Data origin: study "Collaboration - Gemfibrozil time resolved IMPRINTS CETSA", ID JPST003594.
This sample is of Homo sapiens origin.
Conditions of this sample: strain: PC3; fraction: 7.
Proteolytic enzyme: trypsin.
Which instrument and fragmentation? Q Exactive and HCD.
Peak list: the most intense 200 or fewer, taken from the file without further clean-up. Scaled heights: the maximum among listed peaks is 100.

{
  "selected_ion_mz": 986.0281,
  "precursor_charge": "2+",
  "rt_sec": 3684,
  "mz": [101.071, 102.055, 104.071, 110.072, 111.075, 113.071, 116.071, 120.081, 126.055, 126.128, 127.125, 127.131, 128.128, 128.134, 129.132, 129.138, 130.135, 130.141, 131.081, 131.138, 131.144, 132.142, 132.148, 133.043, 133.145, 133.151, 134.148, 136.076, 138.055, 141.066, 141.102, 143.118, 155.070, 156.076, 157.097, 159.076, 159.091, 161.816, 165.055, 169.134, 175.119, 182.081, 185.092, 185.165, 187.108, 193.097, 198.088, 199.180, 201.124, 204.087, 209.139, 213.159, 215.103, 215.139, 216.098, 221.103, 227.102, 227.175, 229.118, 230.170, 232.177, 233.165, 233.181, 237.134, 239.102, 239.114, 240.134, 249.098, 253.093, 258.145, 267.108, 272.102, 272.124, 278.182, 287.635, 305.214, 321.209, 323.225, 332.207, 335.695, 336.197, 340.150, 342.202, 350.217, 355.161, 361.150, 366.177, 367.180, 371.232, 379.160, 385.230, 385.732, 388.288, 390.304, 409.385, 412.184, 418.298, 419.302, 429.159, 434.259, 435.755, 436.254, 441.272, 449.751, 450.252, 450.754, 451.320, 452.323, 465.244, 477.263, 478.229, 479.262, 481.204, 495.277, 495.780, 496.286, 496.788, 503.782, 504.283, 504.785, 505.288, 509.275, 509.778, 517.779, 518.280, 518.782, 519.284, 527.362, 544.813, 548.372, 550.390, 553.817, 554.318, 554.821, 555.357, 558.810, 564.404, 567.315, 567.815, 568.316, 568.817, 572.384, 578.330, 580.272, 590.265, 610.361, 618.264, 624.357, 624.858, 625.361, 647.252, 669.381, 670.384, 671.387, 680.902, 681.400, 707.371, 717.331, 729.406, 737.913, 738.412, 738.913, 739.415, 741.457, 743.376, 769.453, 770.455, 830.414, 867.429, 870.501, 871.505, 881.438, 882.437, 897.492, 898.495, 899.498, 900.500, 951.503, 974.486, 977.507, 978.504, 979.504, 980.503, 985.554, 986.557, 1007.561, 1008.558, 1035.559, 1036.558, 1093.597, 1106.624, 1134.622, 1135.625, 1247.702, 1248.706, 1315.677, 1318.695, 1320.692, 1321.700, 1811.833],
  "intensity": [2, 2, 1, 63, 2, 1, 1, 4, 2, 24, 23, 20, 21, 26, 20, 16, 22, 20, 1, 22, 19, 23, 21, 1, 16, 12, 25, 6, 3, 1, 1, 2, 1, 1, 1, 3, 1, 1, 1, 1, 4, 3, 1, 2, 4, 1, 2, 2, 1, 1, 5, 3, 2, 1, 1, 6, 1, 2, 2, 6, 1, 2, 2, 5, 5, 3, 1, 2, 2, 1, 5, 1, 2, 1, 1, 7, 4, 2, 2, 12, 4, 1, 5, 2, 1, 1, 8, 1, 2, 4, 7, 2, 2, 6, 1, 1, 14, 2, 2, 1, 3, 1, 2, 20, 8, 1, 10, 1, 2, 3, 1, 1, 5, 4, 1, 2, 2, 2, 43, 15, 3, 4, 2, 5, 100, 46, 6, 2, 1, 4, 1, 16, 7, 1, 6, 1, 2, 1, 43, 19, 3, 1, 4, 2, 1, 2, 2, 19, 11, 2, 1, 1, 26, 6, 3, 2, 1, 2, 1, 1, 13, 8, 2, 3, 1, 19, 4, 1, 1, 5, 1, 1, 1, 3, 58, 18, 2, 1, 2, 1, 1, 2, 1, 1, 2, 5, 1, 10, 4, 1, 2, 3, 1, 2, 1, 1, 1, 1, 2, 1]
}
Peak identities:
102.055: immonium E
110.072: immonium H
111.075: immonium H iso1
126.128: tag reporter
127.125: tag reporter
127.131: tag reporter
128.128: tag reporter
128.134: tag reporter
129.132: tag reporter
129.138: tag reporter
130.135: tag reporter
130.141: tag reporter
131.081: int(GT-CO)
131.138: tag reporter
131.144: tag reporter
132.142: tag reporter
132.148: tag reporter
133.145: tag reporter
133.151: tag reporter
134.148: tag reporter
136.076: immonium Y
141.066: int(GT-H2O)
157.097: int(VG)
159.076: int(GT)
182.081: y1
185.165: int(VL-CO)
187.108: int(DV-CO)
198.088: int(GTG-H2O)
199.180: int(LI-CO)
201.124: int(VE-CO)
209.139: int(HV-CO)
213.159: int(VL)
215.103: int(DV)
216.098: int(GTG)
227.175: int(LI)
229.118: int(VE)
237.134: int(HV)
239.102: y2
239.114: int(EH-CO)
240.134: int(VGT-H2O)
249.098: int(EH-H2O)
253.093: int(HD)
258.145: int(VGT)
267.108: int(EH)
272.124: int(DVG)
305.214: intact tag
340.150: y3
342.202: int(LID)
350.217: int(HVL)
366.177: int(VEH)
367.180: int(VEH) iso1
379.160: y4-H2O
390.304: a1
418.298: b1
419.302: b1 iso1
441.272: int(VLID)
465.244: int(VEHV)
478.229: y5-H2O
479.262: int(EHVL)
481.204: int(HDVE)
527.362: a2
555.357: b2
558.810: b7-H2O 2+
567.815: b7 2+
568.316: b7 2+ iso1
568.817: b7 2+ iso2
624.357: b8 2+
624.858: b8 2+ iso1
625.361: b8 2+ iso2
670.384: b3
671.387: b3 iso1
680.902: b9 2+
681.400: b9 2+ iso1
729.406: b10-H2O 2+
738.412: b10 2+
738.913: b10 2+ iso1
739.415: b10 2+ iso2
741.457: a4
769.453: b4
770.455: b4 iso1
870.501: a5
871.505: a5 iso1
898.495: b5
899.498: b5 iso1
900.500: b5 iso2
977.507: p-NH3 2+
1007.561: a6
1008.558: a6 iso1
1035.559: b6
1036.558: b6 iso1
1106.624: a7
1134.622: b7
1135.625: b7 iso1
1247.702: b8
1248.706: b8 iso1
Candidate: [TMTpro]-LHDVEHVLIDVGTGY (confidence 0.99)
Modifications: a TMTpro tag on the N-terminus; Monoisotopic mass: 1970.0434 Da; Error: -0.9 ppm; Share of listed intensity explained: 64%; From protein: Prefoldin subunit 5 (PFDN5, Q99471); Cleavage: one end was not made by the enzyme; Order not fixed by the main ion series: V11-G12